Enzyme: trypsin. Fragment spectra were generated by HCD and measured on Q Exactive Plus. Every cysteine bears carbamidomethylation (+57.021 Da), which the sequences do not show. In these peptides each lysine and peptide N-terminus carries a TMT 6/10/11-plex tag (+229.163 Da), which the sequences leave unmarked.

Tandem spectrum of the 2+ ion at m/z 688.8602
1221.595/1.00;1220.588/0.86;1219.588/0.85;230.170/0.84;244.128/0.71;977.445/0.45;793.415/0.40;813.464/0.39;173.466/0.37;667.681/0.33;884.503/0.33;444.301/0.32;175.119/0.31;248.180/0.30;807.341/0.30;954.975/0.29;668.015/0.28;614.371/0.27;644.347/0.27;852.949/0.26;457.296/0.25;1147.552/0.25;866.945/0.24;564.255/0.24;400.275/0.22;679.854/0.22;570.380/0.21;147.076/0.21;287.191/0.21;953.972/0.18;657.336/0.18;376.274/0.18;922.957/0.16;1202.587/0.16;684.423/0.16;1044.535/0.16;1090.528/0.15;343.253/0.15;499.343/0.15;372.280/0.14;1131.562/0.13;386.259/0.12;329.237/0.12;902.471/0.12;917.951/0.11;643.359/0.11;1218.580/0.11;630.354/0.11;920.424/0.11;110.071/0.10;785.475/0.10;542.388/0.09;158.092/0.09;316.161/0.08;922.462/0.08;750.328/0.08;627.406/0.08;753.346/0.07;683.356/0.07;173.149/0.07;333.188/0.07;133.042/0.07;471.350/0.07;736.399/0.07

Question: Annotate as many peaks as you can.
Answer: 133.042 -> imm. C(cam); 158.092 -> y1-17; 175.119 -> y1; 230.170 -> intact tag; 287.191 -> b1; 316.161 -> y3-17; 333.188 -> y3; 372.280 -> a2; 400.275 -> b2; 457.296 -> b3; 542.388 -> a4; 564.255 -> y5; 570.380 -> b4; 627.406 -> b5; 679.854 -> precursor-18^2+; 684.423 -> b6; 785.475 -> a7; 807.341 -> y8; 813.464 -> b7; 884.503 -> b8; 920.424 -> y9; 977.445 -> y10; 1044.535 -> b9; 1090.528 -> y11; 1131.562 -> b10

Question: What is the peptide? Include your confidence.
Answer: GLGLGGEACSAR
Posterior probability: 99%

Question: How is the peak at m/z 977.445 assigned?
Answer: That peak, m/z 977.445, is y10: the last 10 residues (GLGGEACSAR), charge 1+.